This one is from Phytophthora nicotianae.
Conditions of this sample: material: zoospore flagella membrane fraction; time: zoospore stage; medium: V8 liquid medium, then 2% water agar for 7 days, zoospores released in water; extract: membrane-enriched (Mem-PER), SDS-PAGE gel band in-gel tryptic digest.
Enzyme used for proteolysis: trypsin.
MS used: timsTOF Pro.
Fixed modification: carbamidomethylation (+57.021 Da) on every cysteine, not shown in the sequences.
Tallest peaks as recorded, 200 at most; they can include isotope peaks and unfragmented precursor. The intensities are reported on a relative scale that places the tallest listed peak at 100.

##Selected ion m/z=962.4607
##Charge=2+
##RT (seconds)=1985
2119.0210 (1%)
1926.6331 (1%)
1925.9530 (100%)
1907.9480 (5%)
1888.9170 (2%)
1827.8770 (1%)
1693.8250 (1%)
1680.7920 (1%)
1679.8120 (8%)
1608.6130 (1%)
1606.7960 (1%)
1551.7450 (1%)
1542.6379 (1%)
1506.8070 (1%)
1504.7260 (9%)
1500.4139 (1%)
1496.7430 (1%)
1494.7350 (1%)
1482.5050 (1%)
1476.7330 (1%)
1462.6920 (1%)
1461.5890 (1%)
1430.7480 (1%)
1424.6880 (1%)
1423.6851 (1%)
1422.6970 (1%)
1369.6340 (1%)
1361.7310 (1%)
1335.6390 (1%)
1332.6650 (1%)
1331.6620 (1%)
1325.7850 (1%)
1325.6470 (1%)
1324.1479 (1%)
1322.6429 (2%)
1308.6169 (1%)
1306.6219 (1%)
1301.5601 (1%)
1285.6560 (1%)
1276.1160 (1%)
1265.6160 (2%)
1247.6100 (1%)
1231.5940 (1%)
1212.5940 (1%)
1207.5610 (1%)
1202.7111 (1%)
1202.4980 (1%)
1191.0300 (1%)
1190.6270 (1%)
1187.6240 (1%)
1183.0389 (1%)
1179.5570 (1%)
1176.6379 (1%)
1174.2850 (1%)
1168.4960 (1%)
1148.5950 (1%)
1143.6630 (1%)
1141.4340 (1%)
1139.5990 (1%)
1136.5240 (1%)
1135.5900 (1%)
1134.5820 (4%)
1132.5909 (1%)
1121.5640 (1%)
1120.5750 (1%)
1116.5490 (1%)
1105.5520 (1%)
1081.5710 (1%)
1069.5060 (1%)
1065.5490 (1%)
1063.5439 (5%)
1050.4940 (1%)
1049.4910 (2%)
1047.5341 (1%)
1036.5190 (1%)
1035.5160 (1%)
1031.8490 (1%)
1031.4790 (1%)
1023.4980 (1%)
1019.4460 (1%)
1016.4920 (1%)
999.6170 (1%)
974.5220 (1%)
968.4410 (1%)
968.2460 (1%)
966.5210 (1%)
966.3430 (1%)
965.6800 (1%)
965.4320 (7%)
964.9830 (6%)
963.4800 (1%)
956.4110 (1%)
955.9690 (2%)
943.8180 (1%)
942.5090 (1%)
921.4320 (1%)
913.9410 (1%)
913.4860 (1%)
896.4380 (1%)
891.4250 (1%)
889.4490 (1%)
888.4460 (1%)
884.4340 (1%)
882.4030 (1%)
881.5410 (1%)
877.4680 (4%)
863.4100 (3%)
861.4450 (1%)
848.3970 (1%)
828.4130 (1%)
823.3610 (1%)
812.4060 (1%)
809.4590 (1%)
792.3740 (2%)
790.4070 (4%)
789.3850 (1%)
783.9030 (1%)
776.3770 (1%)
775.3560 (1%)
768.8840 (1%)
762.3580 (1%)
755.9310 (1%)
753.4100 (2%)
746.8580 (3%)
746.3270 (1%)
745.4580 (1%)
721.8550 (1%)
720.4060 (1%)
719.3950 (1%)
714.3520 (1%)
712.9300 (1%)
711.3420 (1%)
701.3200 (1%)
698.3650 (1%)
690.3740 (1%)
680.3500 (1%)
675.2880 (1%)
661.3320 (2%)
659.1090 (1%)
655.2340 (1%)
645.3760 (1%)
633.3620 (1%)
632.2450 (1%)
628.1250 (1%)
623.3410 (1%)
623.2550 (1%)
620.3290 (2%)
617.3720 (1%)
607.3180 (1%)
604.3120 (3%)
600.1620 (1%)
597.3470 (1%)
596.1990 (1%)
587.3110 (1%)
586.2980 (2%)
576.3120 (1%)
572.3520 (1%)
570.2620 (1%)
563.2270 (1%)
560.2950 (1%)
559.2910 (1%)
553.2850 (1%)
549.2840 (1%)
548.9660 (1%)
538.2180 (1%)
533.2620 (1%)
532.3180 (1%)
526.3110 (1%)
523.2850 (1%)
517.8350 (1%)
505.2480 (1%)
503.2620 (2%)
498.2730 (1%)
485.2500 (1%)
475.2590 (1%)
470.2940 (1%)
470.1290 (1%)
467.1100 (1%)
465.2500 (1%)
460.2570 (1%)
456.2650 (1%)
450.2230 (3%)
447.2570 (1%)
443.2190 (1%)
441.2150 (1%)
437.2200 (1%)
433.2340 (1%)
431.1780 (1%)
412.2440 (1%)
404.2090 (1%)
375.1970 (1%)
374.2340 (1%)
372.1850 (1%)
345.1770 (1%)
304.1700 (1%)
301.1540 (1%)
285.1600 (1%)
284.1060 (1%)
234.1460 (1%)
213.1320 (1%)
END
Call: VFGAGAT[-18.0106]GM[+15.9949]AWSAVAVSESK
Certainty: speculative, 30%
Other contenders: n/a
Observed mass: 1922.907 Da
Peaks accounted for:
- 234.1460: y2
- 304.1700: b3
- 345.1770: y3-H2O
- 375.1970: b4
- 450.2230: y4
- 485.2500: b6-H2O
- 503.2620: b6
- 549.2840: y5
- 559.2910: y11-NH3++
- 586.2980: b7
- 620.3290: y6
- 711.3420: y14++
- 719.3950: y7
- 746.8580: y15++
- 775.3560: y16++
- 877.4680: y9
- 1063.5439: y10
- 1134.5820: y11
- 1135.5900: y11 iso1